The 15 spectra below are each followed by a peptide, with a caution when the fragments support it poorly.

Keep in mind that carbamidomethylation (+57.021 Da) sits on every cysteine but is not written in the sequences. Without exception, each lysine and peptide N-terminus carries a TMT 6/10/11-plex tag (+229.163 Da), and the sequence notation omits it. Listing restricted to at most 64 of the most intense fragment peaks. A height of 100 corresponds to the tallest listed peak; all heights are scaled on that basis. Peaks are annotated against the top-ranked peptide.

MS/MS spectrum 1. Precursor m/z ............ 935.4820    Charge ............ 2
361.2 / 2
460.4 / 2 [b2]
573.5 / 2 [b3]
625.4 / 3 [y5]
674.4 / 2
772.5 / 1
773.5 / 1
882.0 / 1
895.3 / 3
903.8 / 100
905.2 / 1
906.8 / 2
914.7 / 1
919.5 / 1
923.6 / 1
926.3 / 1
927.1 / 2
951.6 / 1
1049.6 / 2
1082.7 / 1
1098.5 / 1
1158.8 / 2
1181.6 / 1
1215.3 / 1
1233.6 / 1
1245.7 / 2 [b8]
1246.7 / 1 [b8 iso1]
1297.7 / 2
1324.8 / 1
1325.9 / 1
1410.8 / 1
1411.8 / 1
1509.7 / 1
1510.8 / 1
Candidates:
#1 MVLTNYM(+15.99)FPQQPR	90%

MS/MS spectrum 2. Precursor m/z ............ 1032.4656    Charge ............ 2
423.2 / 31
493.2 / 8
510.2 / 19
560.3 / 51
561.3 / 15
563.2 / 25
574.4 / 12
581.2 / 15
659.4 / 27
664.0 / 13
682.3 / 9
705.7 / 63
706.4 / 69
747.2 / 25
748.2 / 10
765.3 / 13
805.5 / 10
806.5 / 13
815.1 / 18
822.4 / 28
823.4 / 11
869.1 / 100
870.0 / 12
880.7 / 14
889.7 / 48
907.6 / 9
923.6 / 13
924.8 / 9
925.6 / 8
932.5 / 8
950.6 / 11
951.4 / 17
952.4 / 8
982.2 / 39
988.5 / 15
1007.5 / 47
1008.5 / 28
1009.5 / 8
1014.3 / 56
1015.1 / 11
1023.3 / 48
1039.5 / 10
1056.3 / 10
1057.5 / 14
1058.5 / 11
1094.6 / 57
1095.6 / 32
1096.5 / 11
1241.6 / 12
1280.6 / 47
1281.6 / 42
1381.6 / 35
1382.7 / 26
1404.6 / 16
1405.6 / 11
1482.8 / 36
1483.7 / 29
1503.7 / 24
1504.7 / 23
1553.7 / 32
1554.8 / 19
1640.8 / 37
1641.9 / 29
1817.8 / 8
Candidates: none found

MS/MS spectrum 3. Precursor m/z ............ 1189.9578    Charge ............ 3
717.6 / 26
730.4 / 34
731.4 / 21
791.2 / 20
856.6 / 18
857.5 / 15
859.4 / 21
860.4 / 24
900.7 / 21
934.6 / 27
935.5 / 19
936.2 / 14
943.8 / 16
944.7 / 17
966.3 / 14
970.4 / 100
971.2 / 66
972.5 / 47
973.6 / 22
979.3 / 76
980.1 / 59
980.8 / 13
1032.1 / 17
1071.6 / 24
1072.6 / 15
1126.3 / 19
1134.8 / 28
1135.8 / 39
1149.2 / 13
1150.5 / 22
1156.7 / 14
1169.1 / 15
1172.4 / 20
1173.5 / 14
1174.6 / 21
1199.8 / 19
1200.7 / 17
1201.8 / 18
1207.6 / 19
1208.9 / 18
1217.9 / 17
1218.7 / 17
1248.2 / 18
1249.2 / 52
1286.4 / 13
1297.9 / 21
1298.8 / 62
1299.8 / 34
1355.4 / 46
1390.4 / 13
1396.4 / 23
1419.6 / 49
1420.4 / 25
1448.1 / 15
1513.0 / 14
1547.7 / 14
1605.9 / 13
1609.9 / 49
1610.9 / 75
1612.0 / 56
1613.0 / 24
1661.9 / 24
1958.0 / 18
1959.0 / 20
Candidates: no peptide assigned

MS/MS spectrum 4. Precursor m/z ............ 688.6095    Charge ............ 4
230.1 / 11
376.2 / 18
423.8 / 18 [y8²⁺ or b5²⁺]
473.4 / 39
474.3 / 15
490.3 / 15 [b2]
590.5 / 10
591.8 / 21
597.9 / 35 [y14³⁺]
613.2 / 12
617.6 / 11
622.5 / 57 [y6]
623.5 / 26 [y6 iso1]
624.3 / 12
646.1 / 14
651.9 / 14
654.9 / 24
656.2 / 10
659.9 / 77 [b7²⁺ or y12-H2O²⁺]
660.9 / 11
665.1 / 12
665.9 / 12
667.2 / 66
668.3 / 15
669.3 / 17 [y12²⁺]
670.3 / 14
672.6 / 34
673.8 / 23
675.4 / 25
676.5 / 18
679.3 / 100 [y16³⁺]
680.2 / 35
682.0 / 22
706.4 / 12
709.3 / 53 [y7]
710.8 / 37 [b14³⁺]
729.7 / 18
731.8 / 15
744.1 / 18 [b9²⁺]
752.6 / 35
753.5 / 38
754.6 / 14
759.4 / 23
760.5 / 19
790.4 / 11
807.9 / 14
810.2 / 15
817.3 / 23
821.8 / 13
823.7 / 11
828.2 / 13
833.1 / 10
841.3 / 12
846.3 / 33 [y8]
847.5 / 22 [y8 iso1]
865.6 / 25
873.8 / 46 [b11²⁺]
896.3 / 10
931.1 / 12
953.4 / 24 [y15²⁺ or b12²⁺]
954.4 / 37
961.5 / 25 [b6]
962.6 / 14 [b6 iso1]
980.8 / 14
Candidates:
#1 FLVQEDKPACVCHSGYVGAR	90%

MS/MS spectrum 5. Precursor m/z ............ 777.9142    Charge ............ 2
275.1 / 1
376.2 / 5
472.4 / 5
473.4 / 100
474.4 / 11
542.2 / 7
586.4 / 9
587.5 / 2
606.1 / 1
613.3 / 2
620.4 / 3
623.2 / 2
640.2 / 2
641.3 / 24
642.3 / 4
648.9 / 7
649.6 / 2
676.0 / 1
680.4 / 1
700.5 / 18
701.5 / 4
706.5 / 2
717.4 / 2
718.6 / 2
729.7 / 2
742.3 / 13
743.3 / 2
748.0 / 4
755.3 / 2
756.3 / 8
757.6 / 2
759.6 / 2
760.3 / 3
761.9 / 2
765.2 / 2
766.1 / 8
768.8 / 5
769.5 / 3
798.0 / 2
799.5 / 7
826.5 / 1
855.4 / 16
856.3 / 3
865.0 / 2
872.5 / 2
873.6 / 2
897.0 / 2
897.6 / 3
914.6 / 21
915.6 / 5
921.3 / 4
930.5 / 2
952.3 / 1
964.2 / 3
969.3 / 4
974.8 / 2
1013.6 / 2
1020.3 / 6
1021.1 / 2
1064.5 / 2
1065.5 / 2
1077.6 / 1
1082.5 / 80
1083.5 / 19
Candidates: none found

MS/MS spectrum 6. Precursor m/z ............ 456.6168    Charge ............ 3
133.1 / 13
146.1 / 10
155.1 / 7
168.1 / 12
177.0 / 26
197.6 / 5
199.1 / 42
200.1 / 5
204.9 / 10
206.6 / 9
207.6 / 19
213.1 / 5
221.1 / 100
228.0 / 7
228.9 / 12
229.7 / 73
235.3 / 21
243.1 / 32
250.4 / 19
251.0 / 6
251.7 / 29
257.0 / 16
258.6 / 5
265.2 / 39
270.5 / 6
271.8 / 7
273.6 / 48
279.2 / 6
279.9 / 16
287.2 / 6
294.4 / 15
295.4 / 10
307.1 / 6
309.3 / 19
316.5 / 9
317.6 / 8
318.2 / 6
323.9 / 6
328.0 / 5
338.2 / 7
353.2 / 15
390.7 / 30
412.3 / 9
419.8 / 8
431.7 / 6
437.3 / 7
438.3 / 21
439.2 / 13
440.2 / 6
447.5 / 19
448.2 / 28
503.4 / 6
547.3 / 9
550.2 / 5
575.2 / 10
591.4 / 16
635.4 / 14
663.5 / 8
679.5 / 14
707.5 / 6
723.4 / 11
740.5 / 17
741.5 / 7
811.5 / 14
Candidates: no peptide assigned

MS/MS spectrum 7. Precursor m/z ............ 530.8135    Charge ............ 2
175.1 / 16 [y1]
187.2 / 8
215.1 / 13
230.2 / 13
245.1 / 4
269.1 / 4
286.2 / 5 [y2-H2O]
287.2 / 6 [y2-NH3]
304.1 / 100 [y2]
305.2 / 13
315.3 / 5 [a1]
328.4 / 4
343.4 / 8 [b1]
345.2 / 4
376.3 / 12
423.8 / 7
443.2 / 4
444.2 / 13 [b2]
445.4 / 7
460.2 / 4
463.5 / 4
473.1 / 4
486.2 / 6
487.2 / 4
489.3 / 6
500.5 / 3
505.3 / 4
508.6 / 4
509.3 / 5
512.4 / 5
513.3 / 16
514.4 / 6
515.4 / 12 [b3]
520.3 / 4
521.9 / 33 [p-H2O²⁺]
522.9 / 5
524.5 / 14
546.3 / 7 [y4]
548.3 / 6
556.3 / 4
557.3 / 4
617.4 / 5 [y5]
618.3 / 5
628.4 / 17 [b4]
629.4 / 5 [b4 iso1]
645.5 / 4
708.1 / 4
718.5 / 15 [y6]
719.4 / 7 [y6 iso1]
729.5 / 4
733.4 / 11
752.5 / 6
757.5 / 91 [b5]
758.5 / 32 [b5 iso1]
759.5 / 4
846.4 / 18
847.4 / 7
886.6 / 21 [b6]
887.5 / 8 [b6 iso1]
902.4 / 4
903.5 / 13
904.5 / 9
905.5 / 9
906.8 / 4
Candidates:
#1 LTALEER	30%
#2 ITALEER	30%
#3 LTIAEER	10%

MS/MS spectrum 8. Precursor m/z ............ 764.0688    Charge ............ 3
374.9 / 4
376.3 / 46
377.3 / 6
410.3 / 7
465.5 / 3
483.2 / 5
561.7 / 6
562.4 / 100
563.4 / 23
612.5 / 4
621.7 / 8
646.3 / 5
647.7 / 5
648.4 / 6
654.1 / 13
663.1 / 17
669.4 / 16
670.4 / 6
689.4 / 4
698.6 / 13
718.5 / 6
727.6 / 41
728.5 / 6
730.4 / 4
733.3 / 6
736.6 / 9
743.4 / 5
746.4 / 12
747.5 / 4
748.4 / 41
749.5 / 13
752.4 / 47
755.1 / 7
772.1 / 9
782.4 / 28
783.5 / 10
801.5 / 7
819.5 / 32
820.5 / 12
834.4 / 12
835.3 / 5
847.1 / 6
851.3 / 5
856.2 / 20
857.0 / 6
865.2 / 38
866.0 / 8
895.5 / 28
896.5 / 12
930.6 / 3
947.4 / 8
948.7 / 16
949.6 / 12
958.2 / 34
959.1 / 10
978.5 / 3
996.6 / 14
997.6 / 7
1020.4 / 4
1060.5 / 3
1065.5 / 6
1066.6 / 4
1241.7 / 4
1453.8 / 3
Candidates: unidentified

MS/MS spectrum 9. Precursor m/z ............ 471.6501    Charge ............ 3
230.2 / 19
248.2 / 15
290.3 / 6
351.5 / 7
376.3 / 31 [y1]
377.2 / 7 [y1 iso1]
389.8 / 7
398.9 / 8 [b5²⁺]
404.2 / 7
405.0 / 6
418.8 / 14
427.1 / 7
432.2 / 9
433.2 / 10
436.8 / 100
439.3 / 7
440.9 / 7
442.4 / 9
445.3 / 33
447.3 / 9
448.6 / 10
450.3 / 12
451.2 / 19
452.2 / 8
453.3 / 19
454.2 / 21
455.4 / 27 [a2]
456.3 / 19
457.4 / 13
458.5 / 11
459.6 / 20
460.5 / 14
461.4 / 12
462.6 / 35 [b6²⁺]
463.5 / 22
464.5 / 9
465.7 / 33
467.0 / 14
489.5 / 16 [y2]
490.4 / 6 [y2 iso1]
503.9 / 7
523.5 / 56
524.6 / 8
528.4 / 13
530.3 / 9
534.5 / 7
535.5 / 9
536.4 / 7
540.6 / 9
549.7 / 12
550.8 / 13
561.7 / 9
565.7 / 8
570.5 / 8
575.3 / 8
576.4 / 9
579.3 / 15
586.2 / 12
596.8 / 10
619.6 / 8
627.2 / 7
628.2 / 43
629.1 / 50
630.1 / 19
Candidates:
#1 RPLLSQLK	35%

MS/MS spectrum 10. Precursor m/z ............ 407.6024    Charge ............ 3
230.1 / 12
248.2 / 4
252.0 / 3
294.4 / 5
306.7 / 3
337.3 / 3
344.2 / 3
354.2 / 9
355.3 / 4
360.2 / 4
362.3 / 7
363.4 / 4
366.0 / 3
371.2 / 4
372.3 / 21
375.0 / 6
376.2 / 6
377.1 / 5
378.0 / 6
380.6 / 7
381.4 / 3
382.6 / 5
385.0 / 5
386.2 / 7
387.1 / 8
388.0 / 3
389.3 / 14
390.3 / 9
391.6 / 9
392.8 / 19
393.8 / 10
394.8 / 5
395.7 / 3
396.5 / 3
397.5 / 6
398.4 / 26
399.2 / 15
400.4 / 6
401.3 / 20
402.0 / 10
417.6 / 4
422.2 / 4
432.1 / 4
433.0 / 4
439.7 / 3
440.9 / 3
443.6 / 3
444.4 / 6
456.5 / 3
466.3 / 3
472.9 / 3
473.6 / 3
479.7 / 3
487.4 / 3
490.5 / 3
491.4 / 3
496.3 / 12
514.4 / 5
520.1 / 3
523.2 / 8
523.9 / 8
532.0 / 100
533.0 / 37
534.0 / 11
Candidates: none found

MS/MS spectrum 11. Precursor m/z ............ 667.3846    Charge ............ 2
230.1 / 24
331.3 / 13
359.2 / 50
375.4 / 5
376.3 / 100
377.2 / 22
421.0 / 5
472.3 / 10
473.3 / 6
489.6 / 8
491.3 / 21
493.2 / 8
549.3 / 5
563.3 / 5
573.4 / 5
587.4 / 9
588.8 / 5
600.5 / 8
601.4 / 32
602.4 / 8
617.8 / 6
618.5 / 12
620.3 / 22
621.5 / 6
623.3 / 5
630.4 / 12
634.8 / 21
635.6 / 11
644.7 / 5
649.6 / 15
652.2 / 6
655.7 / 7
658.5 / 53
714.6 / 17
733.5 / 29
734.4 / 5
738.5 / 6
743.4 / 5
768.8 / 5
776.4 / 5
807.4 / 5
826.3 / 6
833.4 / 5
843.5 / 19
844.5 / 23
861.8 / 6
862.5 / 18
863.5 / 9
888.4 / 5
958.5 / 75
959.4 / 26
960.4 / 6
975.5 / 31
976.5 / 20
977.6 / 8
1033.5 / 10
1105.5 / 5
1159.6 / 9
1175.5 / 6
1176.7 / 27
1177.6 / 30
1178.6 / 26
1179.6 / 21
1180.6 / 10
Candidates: unidentified

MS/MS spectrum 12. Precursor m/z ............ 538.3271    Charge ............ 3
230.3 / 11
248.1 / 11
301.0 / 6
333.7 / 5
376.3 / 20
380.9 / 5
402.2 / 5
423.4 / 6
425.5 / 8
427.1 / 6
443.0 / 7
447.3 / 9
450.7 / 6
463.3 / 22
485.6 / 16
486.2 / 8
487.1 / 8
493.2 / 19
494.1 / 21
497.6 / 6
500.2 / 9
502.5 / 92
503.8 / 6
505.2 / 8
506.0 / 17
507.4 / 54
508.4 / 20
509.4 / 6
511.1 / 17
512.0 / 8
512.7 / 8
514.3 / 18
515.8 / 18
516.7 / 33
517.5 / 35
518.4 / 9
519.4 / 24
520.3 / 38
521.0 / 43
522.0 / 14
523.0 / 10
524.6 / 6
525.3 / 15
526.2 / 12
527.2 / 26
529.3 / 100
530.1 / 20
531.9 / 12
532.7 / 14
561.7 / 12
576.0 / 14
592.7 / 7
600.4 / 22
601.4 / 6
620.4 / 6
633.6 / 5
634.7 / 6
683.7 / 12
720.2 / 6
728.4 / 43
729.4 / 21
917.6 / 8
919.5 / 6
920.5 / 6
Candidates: no confident match

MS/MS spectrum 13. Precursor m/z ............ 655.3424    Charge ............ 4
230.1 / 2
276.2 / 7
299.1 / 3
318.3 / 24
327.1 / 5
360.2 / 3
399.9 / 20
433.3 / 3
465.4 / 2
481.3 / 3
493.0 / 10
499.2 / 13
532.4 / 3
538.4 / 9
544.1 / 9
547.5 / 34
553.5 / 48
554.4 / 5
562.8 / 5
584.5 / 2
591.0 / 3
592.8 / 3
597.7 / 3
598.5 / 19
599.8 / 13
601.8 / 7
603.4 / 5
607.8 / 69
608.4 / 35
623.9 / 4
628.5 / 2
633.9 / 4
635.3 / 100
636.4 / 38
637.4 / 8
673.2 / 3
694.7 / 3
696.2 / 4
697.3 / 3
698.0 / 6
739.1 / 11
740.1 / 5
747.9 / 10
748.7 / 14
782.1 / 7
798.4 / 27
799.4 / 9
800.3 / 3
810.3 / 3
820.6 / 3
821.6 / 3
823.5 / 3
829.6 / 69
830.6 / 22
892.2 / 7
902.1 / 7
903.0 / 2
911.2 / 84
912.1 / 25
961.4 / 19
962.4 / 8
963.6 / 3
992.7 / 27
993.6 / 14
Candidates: no peptide assigned

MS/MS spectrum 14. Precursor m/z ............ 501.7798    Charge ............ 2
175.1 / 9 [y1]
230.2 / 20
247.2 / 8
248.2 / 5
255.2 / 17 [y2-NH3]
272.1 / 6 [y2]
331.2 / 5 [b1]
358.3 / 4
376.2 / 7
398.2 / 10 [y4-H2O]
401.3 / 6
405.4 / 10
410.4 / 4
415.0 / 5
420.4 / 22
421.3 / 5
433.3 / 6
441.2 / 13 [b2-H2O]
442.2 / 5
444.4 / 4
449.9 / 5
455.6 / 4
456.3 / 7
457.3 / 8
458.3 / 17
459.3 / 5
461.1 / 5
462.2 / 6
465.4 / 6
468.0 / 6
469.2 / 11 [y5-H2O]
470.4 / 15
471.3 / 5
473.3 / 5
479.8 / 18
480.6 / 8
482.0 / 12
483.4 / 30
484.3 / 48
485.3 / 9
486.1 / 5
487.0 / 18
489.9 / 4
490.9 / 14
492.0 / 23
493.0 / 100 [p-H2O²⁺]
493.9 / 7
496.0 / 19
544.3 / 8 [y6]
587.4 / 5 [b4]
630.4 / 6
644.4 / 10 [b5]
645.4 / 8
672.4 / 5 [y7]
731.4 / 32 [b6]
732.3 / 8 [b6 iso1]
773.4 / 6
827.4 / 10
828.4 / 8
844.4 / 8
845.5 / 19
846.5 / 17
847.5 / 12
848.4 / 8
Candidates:
#1 TQGAGSPR	95%

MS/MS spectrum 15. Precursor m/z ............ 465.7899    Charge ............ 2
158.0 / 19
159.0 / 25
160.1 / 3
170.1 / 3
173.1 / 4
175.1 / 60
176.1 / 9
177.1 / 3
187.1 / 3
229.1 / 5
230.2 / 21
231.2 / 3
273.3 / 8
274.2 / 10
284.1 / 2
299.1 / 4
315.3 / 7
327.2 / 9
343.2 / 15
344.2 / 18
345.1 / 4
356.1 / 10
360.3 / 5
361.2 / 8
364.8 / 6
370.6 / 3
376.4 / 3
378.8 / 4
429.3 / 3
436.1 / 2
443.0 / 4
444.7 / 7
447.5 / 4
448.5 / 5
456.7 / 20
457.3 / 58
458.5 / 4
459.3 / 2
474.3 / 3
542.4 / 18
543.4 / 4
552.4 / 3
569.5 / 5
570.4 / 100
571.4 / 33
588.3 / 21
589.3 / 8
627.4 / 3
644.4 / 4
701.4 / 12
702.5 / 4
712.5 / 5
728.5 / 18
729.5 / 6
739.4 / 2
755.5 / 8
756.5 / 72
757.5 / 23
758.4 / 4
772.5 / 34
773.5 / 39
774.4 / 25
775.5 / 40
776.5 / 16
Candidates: none found

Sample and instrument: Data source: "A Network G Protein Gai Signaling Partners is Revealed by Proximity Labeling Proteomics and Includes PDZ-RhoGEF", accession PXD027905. Species of origin: Homo sapiens. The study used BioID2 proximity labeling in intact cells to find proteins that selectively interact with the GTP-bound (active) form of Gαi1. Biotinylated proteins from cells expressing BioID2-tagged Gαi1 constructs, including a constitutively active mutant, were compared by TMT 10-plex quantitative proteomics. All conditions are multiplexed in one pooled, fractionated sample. Peptides were generated by digestion with trypsin. Spectra were acquired by CID fragmentation; the instrument was Orbitrap Fusion. Fragments were measured at unit resolution, so match them within 0.5 m/z.